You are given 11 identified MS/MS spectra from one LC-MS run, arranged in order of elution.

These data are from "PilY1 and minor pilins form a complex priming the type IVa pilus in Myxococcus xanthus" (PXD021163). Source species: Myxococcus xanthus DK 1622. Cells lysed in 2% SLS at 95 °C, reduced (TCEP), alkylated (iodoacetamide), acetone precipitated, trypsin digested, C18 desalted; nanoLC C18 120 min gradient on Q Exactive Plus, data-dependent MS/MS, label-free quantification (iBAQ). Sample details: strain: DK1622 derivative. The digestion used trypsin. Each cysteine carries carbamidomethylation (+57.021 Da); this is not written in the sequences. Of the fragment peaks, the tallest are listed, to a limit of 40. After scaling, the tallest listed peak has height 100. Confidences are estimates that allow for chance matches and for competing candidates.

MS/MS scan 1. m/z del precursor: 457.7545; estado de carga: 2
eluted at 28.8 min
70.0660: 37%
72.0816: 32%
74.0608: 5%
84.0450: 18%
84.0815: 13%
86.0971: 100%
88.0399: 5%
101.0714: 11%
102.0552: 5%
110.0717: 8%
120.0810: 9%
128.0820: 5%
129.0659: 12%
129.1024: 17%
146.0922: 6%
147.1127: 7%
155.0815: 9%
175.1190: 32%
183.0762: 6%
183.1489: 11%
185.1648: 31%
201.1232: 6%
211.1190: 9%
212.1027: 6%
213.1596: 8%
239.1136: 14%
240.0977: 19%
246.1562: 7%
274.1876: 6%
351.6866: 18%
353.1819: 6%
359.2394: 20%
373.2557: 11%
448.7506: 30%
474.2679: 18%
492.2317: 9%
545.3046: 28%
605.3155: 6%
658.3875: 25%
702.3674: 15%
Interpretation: QQLADLAR - firm
Calculated monoisotopic mass: 913.4981 Da
Backbone bonds with an ion: 6 of 7
Protein: Insulinase family protein (HNV28_19520, A0A7Y4MSC5)
Marked peaks:
175.1190 y1
246.1562 y2
359.2394 y3
474.2679 y4
545.3046 y5
658.3875 y6
239.1136 b2-H2O
240.0977 b2-NH3
353.1819 b3-NH3
101.0714 a1
448.7506 prec-H2O++
84.0450 Imm-Q-NH3
86.0971 Imm-L/I
88.0399 Imm-D

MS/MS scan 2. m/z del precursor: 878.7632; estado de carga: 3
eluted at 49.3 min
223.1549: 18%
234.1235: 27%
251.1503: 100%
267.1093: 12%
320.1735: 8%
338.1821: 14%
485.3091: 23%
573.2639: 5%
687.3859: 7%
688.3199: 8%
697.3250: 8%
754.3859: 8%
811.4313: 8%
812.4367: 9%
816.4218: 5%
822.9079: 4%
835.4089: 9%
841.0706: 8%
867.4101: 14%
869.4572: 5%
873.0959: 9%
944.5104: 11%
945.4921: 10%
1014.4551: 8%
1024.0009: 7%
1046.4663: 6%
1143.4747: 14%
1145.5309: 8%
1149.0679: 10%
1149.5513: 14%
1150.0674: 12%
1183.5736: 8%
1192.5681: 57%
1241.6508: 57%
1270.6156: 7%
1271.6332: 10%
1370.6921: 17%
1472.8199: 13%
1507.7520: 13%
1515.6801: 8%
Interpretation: LHSSYGTLMHHEPNTLEVENLGR - good
Calculated monoisotopic mass: 2633.2656 Da
Backbone bonds with an ion: 11 of 22
Protein: Glycosyl transferase, group 2 family protein (MXAN_4619, Q1D3I6)
Marked peaks:
687.3859 y6
816.4218 y7
1241.6508 y11
1370.6921 y12
1507.7520 y13
754.3859 y13++
822.9079 y14++
1192.5681 y21++
841.0706 y22+++
251.1503 b2
338.1821 b3
697.3250 b12++
1024.0009 b18++
1145.5309 b20++
1183.5736 y21-H2O++
320.1735 b3-H2O
688.3199 b12-H2O++
223.1549 a2
873.0959 prec-NH3+++
267.1093 int. HE

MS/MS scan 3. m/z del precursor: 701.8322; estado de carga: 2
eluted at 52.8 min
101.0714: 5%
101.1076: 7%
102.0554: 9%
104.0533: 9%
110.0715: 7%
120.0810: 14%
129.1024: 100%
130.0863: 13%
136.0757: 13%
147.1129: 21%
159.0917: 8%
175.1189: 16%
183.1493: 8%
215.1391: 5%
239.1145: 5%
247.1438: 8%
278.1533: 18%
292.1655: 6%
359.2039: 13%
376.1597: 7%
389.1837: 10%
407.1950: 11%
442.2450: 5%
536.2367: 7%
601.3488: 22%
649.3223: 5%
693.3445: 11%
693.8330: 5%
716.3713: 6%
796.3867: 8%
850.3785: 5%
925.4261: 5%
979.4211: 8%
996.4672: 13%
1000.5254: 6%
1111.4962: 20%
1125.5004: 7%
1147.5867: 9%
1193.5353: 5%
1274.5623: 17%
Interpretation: KYDAEFLEEMK - firm
Calculated monoisotopic mass: 1401.6486 Da
Backbone bonds with an ion: 10 of 10
Protein: Peptidase M1 membrane alanine aminopeptidase domain-containing protein (MXAN_3159, Q1D7L1)
Marked peaks:
147.1129 y1
278.1533 y2
536.2367 y4
649.3223 y5
796.3867 y6
925.4261 y7
1111.4962 y9
1274.5623 y10
292.1655 b2
407.1950 b3
996.4672 b8
1125.5004 b9
129.1024 y1-H2O
130.0863 y1-NH3
389.1837 b3-H2O
101.1076 a1
102.0554 Imm-E
104.0533 Imm-M
120.0810 Imm-F
136.0757 Imm-Y

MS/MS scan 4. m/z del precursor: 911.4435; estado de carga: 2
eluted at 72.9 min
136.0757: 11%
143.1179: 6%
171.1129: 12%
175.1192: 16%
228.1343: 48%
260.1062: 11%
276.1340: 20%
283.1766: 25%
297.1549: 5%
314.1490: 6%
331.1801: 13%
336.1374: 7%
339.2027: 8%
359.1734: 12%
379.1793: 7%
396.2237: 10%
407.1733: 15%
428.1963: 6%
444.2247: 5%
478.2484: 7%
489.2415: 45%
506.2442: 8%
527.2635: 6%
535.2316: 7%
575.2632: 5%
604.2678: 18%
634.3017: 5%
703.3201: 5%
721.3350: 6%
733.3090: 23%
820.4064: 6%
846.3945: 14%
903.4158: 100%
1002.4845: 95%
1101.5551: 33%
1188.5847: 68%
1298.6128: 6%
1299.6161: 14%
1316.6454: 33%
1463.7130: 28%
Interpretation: VAGMFQSVVGLEDGQER - firm
Calculated monoisotopic mass: 1820.8727 Da
Backbone bonds with an ion: 13 of 16
Protein: Uncharacterized protein (MXAN_4674, Q1D3D3)
Marked peaks:
175.1192 y1
489.2415 y4
604.2678 y5
733.3090 y6
846.3945 y7
903.4158 y8
1002.4845 y9
1101.5551 y10
1188.5847 y11
1316.6454 y12
1463.7130 y13
171.1129 b2
228.1343 b3
359.1734 b4
506.2442 b5
634.3017 b6
721.3350 b7
820.4064 b8
1299.6161 y12-NH3
703.3201 b7-H2O
143.1179 a2
331.1801 a4
478.2484 a5
260.1062 int. AGM
276.1340 int. FQ
336.1374 int. GMF
407.1733 int. MFQ

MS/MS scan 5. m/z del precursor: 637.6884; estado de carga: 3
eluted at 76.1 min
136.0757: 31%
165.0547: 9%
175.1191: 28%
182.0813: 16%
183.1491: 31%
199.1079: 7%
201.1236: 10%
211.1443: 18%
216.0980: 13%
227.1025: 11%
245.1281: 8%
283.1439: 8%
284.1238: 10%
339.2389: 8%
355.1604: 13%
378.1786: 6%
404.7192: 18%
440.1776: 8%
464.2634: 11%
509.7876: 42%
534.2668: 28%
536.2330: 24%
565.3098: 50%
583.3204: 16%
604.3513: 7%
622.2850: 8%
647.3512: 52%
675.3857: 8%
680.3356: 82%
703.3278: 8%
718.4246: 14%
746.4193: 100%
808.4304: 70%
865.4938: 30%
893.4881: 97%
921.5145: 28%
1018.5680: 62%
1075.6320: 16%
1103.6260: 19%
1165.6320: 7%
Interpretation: VRYDLVFPLKDTAFAR - firm
Calculated monoisotopic mass: 1910.0414 Da
Backbone bonds with an ion: 10 of 15
Protein: 4-alpha-glucanotransferase (malQ, Q1CYD7)
Marked peaks:
175.1191 y1
464.2634 y4
565.3098 y5
680.3356 y6
808.4304 y7
404.7192 y7++
921.5145 y8
1018.5680 y9
509.7876 y9++
1165.6320 y10
583.3204 y10++
534.2668 b4
647.3512 b5
746.4193 b6
893.4881 b7
1103.6260 b9
718.4246 a6
865.4938 a7
1075.6320 a9
183.1491 int. PL-CO
211.1443 int. PL
245.1281 int. FP
339.2389 int. PLK
136.0757 Imm-Y

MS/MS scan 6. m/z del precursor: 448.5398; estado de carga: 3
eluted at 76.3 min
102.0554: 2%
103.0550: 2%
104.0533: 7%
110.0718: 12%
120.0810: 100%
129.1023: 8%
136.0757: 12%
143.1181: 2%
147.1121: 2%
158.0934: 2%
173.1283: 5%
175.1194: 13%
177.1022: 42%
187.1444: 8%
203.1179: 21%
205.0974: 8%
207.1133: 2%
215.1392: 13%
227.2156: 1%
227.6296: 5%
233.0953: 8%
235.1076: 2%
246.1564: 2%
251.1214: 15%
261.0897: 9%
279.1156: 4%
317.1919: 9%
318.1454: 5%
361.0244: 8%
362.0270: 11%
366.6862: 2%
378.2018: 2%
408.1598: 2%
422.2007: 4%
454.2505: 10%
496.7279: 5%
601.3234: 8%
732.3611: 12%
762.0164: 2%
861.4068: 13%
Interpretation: GFFMEMFHAAR - firm
Calculated monoisotopic mass: 1342.5951 Da
Backbone bonds with an ion: 9 of 10
Protein: dTDP-4-dehydrorhamnose 3,5-epimerase (rfbC, Q1D3J5)
Marked peaks:
175.1194 y1
246.1564 y2
317.1919 y3
454.2505 y4
227.6296 y4++
601.3234 y5
732.3611 y6
366.6862 y6++
861.4068 y7
496.7279 y8++
205.0974 b2
158.0934 y1-NH3
422.2007 y7-H2O++
177.1022 a2
233.0953 int. ME-CO
251.1214 int. FM-CO
261.0897 int. ME
279.1156 int. FM
408.1598 int. FME
102.0554 Imm-E
104.0533 Imm-M
110.0718 Imm-H
120.0810 Imm-F

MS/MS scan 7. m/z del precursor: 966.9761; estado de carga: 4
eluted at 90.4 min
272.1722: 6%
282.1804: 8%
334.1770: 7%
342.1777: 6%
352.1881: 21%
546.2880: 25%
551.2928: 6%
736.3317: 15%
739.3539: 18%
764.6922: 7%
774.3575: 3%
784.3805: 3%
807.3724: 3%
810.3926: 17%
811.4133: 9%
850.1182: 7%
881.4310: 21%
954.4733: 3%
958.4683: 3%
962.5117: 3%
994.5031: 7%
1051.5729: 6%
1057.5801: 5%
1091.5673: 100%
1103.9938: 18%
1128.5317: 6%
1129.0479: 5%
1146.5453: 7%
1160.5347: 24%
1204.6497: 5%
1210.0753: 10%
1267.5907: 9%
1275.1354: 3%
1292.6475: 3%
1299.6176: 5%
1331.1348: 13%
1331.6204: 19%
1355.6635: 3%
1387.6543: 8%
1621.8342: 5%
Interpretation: GKGGSM[Oxidation]HIFDIEHHFYGGYGIVGGQIPLAAGMAFASR - good
Calculated monoisotopic mass: 3863.8665 Da
Backbone bonds with an ion: 10 of 36
Protein: Pyruvate dehydrogenase E1 component subunit alpha (pdhA, Q1D8Y8)
Marked peaks:
551.2928 y5
739.3539 y7
810.3926 y8
881.4310 y9
1091.5673 y11
546.2880 y11++
1204.6497 y12
784.3805 b8
1103.9938 b20++
736.3317 b20+++
1160.5347 b21++
1210.0753 b22++
1387.6543 b26++
282.1804 int. PLA
334.1770 int. YGI
342.1777 int. VGGQ

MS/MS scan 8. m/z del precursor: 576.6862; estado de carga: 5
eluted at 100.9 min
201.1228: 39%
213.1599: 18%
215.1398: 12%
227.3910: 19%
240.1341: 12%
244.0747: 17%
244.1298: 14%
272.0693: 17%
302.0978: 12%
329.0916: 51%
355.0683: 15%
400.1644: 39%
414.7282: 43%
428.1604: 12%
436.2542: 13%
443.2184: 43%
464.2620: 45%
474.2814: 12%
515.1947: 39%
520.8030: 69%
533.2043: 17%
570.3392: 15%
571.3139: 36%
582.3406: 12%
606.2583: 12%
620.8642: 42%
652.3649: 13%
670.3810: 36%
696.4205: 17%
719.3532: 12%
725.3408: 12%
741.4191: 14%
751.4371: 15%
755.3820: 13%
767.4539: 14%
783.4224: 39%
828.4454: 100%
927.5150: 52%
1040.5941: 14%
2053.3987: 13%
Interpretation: ECGVSPTGSFKDWGMTVLVSAVKHMR - good
Calculated monoisotopic mass: 2878.3928 Da
Backbone bonds with an ion: 10 of 25
Protein: Threonine synthase (thrC, Q1D6W7)
Marked peaks:
443.2184 y3
571.3139 y4
670.3810 y5
741.4191 y6
828.4454 y7
414.7282 y7++
927.5150 y8
464.2620 y8++
1040.5941 y9
520.8030 y9++
570.3392 y10++
620.8642 y11++
533.2043 b5
272.0693 b2-H2O
329.0916 b3-H2O
428.1604 b4-H2O
515.1947 b5-H2O
201.1228 int. TV
213.1599 int. VL
244.1298 int. KD

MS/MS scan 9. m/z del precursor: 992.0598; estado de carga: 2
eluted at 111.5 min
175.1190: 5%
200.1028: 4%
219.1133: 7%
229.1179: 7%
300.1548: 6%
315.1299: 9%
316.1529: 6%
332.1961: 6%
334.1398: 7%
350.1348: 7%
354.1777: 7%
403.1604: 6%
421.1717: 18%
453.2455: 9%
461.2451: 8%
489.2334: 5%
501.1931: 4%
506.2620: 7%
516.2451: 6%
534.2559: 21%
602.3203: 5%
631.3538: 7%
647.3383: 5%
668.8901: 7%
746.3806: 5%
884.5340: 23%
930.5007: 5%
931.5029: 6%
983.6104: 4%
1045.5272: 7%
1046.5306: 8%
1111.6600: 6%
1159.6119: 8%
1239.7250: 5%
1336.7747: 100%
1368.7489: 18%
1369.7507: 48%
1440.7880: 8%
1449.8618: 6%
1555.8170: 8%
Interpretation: LSDFALPGAQVPVLITWR - good
Calculated monoisotopic mass: 1982.0989 Da
Backbone bonds with an ion: 8 of 17
Protein: Non-ribosomal peptide synthetase/polyketide synthase (MXAN_3779, Q1D5W2)
Marked peaks:
175.1190 y1
884.5340 y7
983.6104 y8
1111.6600 y9
1239.7250 y11
1336.7747 y12
668.8901 y12++
1449.8618 y13
316.1529 b3
534.2559 b5
647.3383 b6
516.2451 b5-H2O
506.2620 a5
200.1028 int. AQ
219.1133 int. FA
332.1961 int. FAL
334.1398 int. DFA
350.1348 int. SDF
354.1777 int. PGAQ
421.1717 int. SDFA
453.2455 int. PGAQV
Likely also present: LDAQDAPLLDALDAVAASGR (2+), giving b2 229.1179, b3 300.1548, y5 461.2451, y7 631.3538, y8 746.3806, y10 930.5007, y11 1045.5272, y14 1368.7489

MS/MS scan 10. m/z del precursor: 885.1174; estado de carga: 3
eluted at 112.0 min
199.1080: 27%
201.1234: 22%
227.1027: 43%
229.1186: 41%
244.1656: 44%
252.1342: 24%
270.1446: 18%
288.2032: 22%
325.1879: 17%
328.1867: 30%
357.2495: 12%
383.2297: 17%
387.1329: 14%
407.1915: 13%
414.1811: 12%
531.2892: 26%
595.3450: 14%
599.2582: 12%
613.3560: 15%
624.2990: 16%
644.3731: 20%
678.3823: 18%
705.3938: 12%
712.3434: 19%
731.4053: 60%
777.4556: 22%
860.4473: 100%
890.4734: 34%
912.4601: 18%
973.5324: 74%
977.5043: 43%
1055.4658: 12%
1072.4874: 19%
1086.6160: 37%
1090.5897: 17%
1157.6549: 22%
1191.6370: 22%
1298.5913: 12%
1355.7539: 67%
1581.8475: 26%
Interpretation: VTPMNAANLCPEPTALIESLNELR - firm
Calculated monoisotopic mass: 2652.3251 Da
Backbone bonds with an ion: 12 of 23
Protein: Aminotransferase, class V (MXAN_5155, Q1D215)
Marked peaks:
288.2032 y2
531.2892 y4
644.3731 y5
731.4053 y6
860.4473 y7
973.5324 y8
1086.6160 y9
1157.6549 y10
1355.7539 y12
678.3823 y12++
1581.8475 y14
201.1234 b2
912.4601 b9
1072.4874 b10
1298.5913 b12
1055.4658 b10-NH3
199.1080 int. TP
227.1027 int. PE
252.1342 int. PTA-H2O
270.1446 int. PTA
383.2297 int. PTAL
387.1329 int. CPE
414.1811 int. PMNA
599.2582 int. PMNAAN
Likely also present: VEVLATPINPSDILTLSGQYGQLPK (3+), giving b2 229.1186, y2 244.1656, b3 328.1867, y3 357.2495, b6 613.3560, y6 705.3938, y8 890.4734, y9 977.5043, y10 1090.5897, y11 1191.6370

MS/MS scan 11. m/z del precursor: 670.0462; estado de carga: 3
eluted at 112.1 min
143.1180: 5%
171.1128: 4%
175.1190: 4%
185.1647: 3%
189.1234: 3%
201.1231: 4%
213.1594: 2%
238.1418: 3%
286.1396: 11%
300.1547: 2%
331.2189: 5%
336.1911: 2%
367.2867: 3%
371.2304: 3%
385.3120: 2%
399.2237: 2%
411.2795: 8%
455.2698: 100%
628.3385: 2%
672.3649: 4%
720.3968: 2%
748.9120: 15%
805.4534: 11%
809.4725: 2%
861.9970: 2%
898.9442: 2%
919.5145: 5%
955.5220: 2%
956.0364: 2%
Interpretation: VADILGALVEAASLAPADRR - good
Calculated monoisotopic mass: 2007.1113 Da
Backbone bonds with an ion: 8 of 19
Protein: VWFA domain-containing protein (MXAN_3197, Q1D7H5)
Marked peaks:
175.1190 y1
331.2189 y2
628.3385 y12++
720.3968 y14++
748.9120 y15++
805.4534 y16++
861.9970 y17++
919.5145 y18++
171.1128 b2
286.1396 b3
399.2237 b4
143.1180 a2
371.2304 a4
300.1547 int. ADI